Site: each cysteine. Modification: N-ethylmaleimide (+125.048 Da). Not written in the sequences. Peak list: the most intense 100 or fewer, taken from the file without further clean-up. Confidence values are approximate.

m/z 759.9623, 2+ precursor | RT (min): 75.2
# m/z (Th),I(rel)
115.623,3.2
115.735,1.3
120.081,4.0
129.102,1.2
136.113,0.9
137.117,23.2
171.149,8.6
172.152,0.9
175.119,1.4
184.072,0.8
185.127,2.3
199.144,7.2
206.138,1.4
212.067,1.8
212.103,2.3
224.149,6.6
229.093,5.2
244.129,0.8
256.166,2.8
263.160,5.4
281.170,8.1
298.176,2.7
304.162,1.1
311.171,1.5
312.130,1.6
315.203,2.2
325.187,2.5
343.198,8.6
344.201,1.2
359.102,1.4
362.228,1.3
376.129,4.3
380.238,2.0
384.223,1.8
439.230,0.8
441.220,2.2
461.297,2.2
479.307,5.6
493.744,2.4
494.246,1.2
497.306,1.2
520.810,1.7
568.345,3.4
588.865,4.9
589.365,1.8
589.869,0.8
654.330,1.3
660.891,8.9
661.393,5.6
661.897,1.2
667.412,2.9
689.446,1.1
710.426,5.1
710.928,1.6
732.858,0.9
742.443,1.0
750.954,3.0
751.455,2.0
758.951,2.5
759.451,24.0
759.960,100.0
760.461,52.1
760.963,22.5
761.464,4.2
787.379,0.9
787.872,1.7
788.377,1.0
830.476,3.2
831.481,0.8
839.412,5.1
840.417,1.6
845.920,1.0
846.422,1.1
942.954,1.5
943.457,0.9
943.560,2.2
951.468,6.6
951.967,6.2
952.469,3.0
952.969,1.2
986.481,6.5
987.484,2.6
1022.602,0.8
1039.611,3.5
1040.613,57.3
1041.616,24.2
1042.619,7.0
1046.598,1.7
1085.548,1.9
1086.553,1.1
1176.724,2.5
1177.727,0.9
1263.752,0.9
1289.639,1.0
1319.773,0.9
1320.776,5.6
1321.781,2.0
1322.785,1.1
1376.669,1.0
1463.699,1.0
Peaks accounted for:
m/z 185.127: y1
m/z 384.223: y3
m/z 497.306: y4
m/z 568.345: y5
m/z 667.412: y6
m/z 830.476: y7
m/z 943.560: y8
m/z 1040.613: y9
m/z 520.810: y9++
m/z 1176.724: y10
m/z 588.865: y10++
m/z 1263.752: y11
m/z 1320.776: y12
m/z 660.891: y12++
m/z 710.426: y13++
m/z 199.144: b2
m/z 256.166: b3
m/z 343.198: b4
m/z 479.307: b5
m/z 689.446: b7
m/z 325.187: b4-H2O
m/z 461.297: b5-H2O
m/z 171.149: a2
m/z 315.203: a4
m/z 750.954: precursor-H2O++
m/z 759.960: precursor++
m/z 206.138: SK(+8.01)-H2O internal
m/z 224.149: SK(+8.01) internal
m/z 244.129: VGS internal
m/z 263.160: GSK(+8.01)-H2O internal
m/z 281.170: GSK(+8.01) internal
m/z 380.238: VGSK(+8.01) internal
m/z 172.152: a2 M+1
m/z 344.201: b4 M+1
m/z 589.365: y10++ M+1
m/z 589.869: y10++ M+2
m/z 661.393: y12++ M+1
m/z 661.897: y12++ M+2
m/z 710.928: y13++ M+1
m/z 751.455: precursor-H2O++ M+1
m/z 760.461: precursor++ M+1
m/z 760.963: precursor++ M+2
m/z 761.464: precursor++ M+3
m/z 831.481: y7 M+1
m/z 1041.616: y9 M+1
m/z 1042.619: y9 M+2
m/z 1177.727: y10 M+1
m/z 1321.781: y12 M+1
m/z 1322.785: y12 M+2
ID: VVGSK(+8.01)PLYVALAQR(+10.01)
Assignment confidence: 0.99
Elemental formula: C57[13C]12H117N13[15N]6O18
Monoisotopic mass: 1517.9049 Da
Precursor error: +3.4 ppm
Share of listed intensity explained: 73%
Bonds covered: 12 of 13
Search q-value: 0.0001
Protein match: Polyadenylate-binding protein (pAbp, P21187)
Protein's organism: Drosophila melanogaster

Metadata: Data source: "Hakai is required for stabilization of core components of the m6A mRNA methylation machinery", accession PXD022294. The origin of the sample is Drosophila melanogaster. Experimental condition: strain: S2R+; material: cells; silac mix: Hakai knockdown (heavy) vs lacZ control knockdown (light), forward. Digestion of the proteins employed trypsin. Fragmentation was carried out by HCD, with Q Exactive Plus as the instrument.